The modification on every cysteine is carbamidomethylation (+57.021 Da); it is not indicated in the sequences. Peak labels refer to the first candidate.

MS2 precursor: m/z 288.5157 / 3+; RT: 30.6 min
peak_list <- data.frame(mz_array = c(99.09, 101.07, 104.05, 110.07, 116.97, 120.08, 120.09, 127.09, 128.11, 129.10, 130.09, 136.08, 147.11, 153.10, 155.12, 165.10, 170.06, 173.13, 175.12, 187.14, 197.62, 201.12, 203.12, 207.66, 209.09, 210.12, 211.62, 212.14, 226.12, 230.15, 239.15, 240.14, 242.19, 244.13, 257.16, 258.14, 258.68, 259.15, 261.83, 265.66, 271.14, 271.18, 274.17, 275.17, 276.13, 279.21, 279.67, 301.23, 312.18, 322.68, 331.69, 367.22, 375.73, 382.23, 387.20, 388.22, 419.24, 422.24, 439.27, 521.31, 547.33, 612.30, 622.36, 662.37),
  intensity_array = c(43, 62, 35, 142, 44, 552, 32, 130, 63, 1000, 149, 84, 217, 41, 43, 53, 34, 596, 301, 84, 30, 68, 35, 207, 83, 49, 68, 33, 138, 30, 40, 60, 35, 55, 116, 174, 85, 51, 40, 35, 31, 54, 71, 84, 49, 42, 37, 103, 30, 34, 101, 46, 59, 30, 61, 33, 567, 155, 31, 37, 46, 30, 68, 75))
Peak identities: 101.07 = imm(Q) | 120.08 = imm(F) | 129.10 = y1-H2O | 130.09 = y1-NH3 | 147.11 = y1 | 211.62 = y3^2 | 242.19 = b2 | 257.16 = y2-H2O | 258.14 = y2-NH3 | 275.17 = y2 | 367.22 = y6-NH3^2 | 375.73 = y6^2 | 422.24 = y3 | 521.31 = y4 | 622.36 = y5
Likeliest peptide: LKTVFQK, probability 99%
PTMs: none | Elemental formula: C41H70N10O10 | Calculated monoisotopic mass: 862.5276 Da | Backbone bonds with an ion: 6 of 6 | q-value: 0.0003 | Residues whose order the peaks leave open: none

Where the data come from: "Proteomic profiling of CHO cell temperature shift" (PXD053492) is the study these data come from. Source organism: Cricetulus griseus. The sample: strain: CHO-K1 (monoclonal antibody producing); material: cells; medium: SFM-II; treatment: 37 °C (no shift). Proteins were digested with trypsin. Instrument used: Orbitrap Eclipse. Fragmentation used: HCD.